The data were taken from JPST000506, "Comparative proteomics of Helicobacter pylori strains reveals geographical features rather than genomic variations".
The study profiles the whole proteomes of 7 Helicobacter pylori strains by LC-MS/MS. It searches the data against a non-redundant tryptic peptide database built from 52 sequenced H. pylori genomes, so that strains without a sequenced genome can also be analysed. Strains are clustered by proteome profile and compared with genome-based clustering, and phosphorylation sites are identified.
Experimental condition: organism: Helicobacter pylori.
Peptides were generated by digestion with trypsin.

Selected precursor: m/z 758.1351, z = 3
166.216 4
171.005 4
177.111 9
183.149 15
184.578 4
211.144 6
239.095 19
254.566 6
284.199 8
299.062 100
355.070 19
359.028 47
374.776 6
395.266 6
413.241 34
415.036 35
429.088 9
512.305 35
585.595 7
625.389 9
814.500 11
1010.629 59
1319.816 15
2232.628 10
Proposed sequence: [Carbamidomethyl]-IIEVLQISPIVPVVVIENIK
Conf.: weak
Fragment ions:
284.20	b2
395.27	internal VPVV
413.24	b3
512.31	b4
625.39	b5
814.50	y7
1010.63	y9
1319.82	y12